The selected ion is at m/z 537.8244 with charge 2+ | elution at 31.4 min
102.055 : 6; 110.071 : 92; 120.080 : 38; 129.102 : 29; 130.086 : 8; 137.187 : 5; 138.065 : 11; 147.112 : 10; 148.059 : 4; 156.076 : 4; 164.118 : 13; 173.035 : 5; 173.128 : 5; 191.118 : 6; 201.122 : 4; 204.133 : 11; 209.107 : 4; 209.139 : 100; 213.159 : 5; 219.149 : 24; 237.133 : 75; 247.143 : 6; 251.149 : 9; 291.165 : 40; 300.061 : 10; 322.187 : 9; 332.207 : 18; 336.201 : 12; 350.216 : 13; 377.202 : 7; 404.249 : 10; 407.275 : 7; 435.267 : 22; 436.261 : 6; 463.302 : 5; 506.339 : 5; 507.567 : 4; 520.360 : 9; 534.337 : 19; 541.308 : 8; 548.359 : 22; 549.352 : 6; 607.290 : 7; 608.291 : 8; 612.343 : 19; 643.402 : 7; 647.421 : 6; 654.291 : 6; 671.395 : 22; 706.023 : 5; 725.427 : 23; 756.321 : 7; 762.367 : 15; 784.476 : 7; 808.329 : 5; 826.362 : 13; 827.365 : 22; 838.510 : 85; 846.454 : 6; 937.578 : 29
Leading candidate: HVILAHISGK (secure)
PTMs: none | Formula: C49H83N15O12 | Monoisotopic mass: 1073.6346 Da | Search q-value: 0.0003 | Source protein: Translation initiation factor IF-1 (infA, A0ABX6JG12) | Position in protein: 30-39 | Species: Blautia producta | Stretches of unproven order: none
Annotation:
209.14 a2
110.07 immonium H
838.51 y8
237.13 b2
291.17 y3
129.10 y1-H2O
937.58 y9
725.43 y7
671.40 b6
435.27 internal ILAH
612.34 y6
534.34 b5
332.21 b3-H2O
350.22 b3
336.20 b6++
204.13 y2
147.11 y1
404.25 y4
322.19 internal LAH
251.15 internal HI
541.31 y5
130.09 y1-NH3
643.40 a6
784.48 b7
436.26 b8++
173.13 internal IS-CO
463.30 b4
213.16 internal VI
506.34 a5
201.12 internal IS

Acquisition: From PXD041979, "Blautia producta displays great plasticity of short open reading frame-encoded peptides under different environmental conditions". Biological source: Blautia producta ATCC 27340 = DSM 2950. Conditions of this sample: strain: DSM 2950; genome: CP039126; material: cells; time: exponential phase; medium: YCFA; extract: low-molecular-weight fraction, basic depletion (ACN/TEAB). The proteins underwent trypsin digestion. Fragmentation type: HCD.